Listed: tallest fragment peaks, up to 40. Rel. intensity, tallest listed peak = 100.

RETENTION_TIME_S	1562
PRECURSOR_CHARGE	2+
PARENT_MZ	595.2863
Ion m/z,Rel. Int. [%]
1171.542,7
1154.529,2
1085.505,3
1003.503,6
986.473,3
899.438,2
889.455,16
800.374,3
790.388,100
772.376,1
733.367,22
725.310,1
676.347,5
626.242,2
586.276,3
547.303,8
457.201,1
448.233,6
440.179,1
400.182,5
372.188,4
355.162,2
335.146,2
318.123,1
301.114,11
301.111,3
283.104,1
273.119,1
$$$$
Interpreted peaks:
* 273.119 = a3
* 283.104 = b3-H2O
* 301.114 = b3
* 318.123 = y2-NH3
* 335.146 = y2
* 372.188 = a4
* 400.182 = b4
* 440.179 = b5-NH3
* 448.233 = y3
* 457.201 = b5
* 547.303 = y4
* 586.276 = parent-H2O(2+)
* 626.242 = b7-NH3
* 676.347 = y5
* 725.310 = b8-NH3
* 733.367 = y6
* 772.376 = y7-H2O
* 790.388 = y7
* 889.455 = y8
* 986.473 = y9-NH3
* 1003.503 = y9
Peptide call: DANVGGEVLC(+57.02)R - firm
PTMs: carbamidomethylation on C10 | Molecular formula: C47H80N16O18S | Monoisotopic mass: 1188.5557 Da | Precursor error: +2.0 ppm | Matched intensity: 91% | Bonds covered: 8 of 10 | From protein: Small ribosomal subunit protein uS8 (rpsH, B8H4E8) | Position in protein: 120-130 | Precursor neutral mass: 1188.558 Da

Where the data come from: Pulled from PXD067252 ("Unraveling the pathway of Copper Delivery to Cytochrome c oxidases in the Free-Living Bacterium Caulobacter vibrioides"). The material is from Caulobacter vibrioides NA1000. Sample conditions: strain: NA1000; material: whole cells. The proteins had been digested by trypsin. Instrument used: timsTOF Pro.